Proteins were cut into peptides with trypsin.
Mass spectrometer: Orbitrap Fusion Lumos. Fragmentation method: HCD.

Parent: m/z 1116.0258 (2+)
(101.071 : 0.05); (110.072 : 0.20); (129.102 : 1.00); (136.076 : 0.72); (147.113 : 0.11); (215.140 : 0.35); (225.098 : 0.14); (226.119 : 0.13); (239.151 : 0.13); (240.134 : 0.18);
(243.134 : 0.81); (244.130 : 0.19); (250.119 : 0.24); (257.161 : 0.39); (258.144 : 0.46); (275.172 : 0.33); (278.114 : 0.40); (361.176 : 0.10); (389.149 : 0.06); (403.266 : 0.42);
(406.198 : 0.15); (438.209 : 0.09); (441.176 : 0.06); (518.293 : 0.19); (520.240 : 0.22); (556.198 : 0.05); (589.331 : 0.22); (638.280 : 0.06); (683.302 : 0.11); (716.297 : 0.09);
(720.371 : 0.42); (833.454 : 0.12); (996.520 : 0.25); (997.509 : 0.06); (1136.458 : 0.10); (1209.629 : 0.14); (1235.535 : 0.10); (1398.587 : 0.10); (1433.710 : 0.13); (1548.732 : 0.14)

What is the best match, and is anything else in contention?
LEYNYN[Deamidated]SHNVYIMADKQK, 99%

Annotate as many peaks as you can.
101.07 [imm Q], 110.07 [imm H], 129.10 [y1-H2O], 136.08 [imm Y], 147.11 [y1], 215.14 [a2], 225.10 [internal SH], 243.13 [b2], 244.13 [internal DK], 250.12 [internal YN-CO], 257.16 [y2-H2O], 258.14 [y2-NH3], 275.17 [y2], 278.11 [internal YN], 403.27 [y3], 406.20 [b3], 438.21 [internal SHNV], 441.18 [internal YNY], 518.29 [y4], 520.24 [b4], 589.33 [y5], 683.30 [b5], 720.37 [y6], 833.45 [y7], 996.52 [y8], 1136.46 [b9], 1209.63 [y10], 1235.54 [b10], 1398.59 [b11], 1433.71 [y12]

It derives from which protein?
Green fluorescent protein (GFP, P42212, Aequorea victoria), residues 141 to 158.

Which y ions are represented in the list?
y1, y2, y3, y4, y5, y6, y7, y8, y10 and y12.